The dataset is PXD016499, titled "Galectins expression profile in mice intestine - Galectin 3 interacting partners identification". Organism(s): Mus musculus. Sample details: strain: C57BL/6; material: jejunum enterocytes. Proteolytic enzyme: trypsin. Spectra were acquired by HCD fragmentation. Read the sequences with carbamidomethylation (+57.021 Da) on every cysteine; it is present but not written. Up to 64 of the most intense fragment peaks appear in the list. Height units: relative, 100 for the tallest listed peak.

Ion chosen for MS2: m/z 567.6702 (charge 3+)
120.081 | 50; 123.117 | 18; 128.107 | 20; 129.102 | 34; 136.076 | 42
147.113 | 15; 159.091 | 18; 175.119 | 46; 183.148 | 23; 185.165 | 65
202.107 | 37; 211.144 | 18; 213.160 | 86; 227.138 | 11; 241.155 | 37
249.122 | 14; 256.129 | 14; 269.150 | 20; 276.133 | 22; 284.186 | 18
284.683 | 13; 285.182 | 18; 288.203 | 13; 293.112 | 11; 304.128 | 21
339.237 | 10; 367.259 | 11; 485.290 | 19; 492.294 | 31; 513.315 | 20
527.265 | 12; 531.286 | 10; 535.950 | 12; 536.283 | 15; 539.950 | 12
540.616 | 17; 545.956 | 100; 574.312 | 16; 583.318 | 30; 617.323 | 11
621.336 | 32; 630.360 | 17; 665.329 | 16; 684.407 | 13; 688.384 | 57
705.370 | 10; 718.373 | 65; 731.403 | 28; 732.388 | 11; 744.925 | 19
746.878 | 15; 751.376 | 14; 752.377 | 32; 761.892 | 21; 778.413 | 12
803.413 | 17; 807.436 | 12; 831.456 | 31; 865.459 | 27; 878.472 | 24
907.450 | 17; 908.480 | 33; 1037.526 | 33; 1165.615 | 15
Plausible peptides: {"VLLPLKETSVEGFLR": 0.99}
Chemical formula: C79H133N19O22 | Calculated monoisotopic mass: 1699.9873 Da | Share of listed intensity explained: 35% | Cleavages seen: 10 of 14 | Taxon: Mus musculus
Ion assignments: 175.119 is y1, 288.203 is y2, 492.294 is y4, 621.336 is y5, 807.436 is y7, 908.480 is y8, 1037.526 is y9, 1165.615 is y10, 583.318 is y10++, 688.384 is y12++, 744.925 is y13++, 213.160 is b2, 574.312 is y10-H2O++, 185.165 is a2, 339.237 is internal PLK, 120.081 is F immonium